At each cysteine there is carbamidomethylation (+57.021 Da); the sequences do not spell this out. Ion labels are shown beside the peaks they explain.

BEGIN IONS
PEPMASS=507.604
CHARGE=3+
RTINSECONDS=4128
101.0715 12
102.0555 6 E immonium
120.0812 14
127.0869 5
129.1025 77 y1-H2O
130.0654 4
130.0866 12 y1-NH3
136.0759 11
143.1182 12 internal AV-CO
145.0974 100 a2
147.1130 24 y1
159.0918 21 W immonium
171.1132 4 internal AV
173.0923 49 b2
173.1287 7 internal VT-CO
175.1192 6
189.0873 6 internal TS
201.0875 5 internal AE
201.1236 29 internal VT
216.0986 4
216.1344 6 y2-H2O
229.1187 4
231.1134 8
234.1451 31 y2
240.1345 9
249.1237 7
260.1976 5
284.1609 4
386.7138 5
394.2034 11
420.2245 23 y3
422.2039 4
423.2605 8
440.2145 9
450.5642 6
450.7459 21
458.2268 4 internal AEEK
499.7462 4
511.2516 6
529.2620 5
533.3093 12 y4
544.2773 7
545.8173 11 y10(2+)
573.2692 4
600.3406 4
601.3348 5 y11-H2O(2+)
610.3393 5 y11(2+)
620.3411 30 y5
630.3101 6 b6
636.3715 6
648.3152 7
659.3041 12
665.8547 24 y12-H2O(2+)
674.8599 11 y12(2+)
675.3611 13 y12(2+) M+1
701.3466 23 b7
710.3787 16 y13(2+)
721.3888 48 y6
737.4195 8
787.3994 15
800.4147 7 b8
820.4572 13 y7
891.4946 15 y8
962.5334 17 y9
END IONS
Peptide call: TAEEKAAVTSLWSK
Conf.: confident
Theoretical neutral mass: 1519.7882 Da
Cleavages seen: 13 of 13
Taxon: Homo sapiens
Observed mass: 1519.790 Da
Residues the ladder does not order: none

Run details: Sample origin: Homo sapiens. Sample details: strain: K562; material: cytoplasmic fraction; extract: total protein; method: nanoLC-MS/MS Q Exactive Plus, data-dependent. Ion dissociation was performed by HCD.